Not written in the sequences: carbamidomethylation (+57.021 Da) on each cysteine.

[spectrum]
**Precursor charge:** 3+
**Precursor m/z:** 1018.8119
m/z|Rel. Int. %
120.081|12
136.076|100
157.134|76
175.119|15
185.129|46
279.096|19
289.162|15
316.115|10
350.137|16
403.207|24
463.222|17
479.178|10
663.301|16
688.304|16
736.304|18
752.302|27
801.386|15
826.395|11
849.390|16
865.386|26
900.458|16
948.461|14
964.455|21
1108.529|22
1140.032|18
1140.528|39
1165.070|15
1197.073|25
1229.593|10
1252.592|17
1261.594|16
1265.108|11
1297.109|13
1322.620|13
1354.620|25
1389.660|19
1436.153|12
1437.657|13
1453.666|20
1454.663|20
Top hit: ALYDAELSQMQTHISDTSVVLSM[+15.9949]DNNR (fairly high) or ALYDAELSQM[+15.9949]QTHISDTSVVLSMDNNR (very low)
The doubt is over which residue is modified.
Chemical formula: C126H204N36O48S2; Monoisotopic mass: 3053.4070 Da; Precursor error: +2.2 ppm; Intensity explained: 70%; Observed mass: 3053.414 Da
Marked peaks for the first candidate:
- imm(Y), 136.076
- a2, 157.134
- b2, 185.129
- y20 2+ iso1, 1140.528
- y6, 752.302
- y7, 865.386
- y3, 403.207
- y8, 964.455
- y13 iso1, 1454.663
- y13, 1453.666
- internal YD, 279.096
- y13-CH4SO, 1389.660
- y20 2+, 1140.032
- b4, 463.222
- internal YDA, 350.137
- y6-CH4SO, 688.304
- y8-CH4SO, 900.458
- b6, 663.301
- b14 2+, 801.386
- y2, 289.162
- y1, 175.119
- internal DAE, 316.115
- internal YDAE, 479.178

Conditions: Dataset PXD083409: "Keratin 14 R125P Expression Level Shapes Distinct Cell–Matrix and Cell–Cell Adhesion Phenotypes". The analysed material came from Homo sapiens. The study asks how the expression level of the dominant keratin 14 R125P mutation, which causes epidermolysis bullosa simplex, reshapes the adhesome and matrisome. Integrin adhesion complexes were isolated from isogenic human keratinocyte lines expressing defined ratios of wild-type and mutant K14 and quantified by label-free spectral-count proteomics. Recorded for this sample: material: integrin adhesion complexes from keratinocytes; time: 72 h culture; extract: DTBP-crosslinked integrin adhesion complex isolation, in-gel trypsin digestion. The digestion used trypsin. Note that the instrument was Q Exactive HF.